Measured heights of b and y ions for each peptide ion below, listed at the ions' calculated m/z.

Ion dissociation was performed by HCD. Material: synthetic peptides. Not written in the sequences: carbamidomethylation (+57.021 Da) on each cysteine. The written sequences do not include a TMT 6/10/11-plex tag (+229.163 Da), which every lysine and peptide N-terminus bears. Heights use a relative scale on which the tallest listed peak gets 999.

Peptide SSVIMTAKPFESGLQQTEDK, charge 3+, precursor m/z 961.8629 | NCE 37
317.202: 210 (b1); 376.276: 999 (y1); 404.234: 290 (b2); 491.303: 230 (y2); 503.303: 509 (b3); 616.387: 450 (b4); 620.345: 140 (y3); 638.889: 629 (b8 2+); 721.393: 230 (y4); 747.427: 260 (b5)
760.949: 80 (b10 2+); 825.470: 150 (b11 2+); 848.475: 210 (b6); 849.452: 200 (y5); 868.987: 80 (b12 2+); 897.497: 100 (b13 2+); 919.512: 140 (b7); 954.039: 90 (b14 2+); 977.510: 110 (y6); 983.038: 40 (y13 2+)
1018.069: 50 (b15 2+); 1018.557: 120 (y14 2+); 1069.081: 40 (y15 2+); 1082.098: 40 (b16 2+); 1090.594: 50 (y7); 1134.601: 50 (y16 2+); 1147.616: 90 (y8); 1197.143: 20 (b18 2+); 1234.648: 110 (y9); 1254.656: 50 (b19 2+)
1276.770: 90 (b8); 1607.811: 120 (y12)

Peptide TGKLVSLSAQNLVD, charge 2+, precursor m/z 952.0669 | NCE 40
233.113: 70 (y2); 331.218: 130 (b1); 388.239: 40 (b2); 579.387: 529 (b7 2+); 622.903: 999 (b8 2+); 658.421: 420 (b9 2+); 722.450: 699 (b10 2+); 745.497: 260 (b3); 779.472: 519 (b11 2+); 858.581: 190 (b4)
957.650: 210 (b5); 1044.682: 180 (b6); 1157.766: 60 (b7); 1244.798: 120 (b8); 1315.835: 50 (b9)

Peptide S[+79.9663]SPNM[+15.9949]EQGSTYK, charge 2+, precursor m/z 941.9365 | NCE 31
376.276: 999 (y1); 397.169: 859 (b1); 484.201: 190 (b2); 539.339: 669 (y2); 581.253: 30 (b3); 640.387: 440 (y3); 695.296: 130 (b4); 700.340: 130 (y10 2+); 727.419: 310 (y4); 784.440: 849 (y5)
842.332: 30 (b5); 912.499: 549 (y6); 971.374: 50 (b6); 1041.541: 320 (y7); 1188.577: 60 (y8); 1302.620: 40 (y9); 1399.672: 170 (y10); 1486.704: 100 (y11)

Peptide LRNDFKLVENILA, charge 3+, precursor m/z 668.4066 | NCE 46
203.139: 340 (y2); 250.181: 170 (b2 2+); 307.203: 70 (b3 2+); 343.254: 250 (b1); 364.716: 999 (b4 2+); 438.250: 60 (b5 2+); 499.355: 140 (b2); 613.398: 50 (b3); 616.879: 390 (b6 2+); 673.421: 430 (b7 2+)
722.956: 280 (b8 2+); 728.425: 519 (b4); 787.477: 320 (b9 2+); 844.498: 360 (b10 2+); 875.494: 100 (b5)

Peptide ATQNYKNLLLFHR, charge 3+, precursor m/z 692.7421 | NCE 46
175.119: 999 (y1); 301.207: 370 (b1); 312.178: 170 (y2); 402.255: 220 (b2); 459.246: 140 (y3); 530.314: 280 (b3); 572.330: 190 (y4); 582.843: 230 (b6 2+); 639.864: 539 (b7 2+); 644.357: 370 (b4)
685.414: 170 (y5); 696.406: 290 (b8 2+); 752.948: 80 (b9 2+); 798.498: 80 (y6); 807.420: 210 (b5); 912.541: 130 (y7)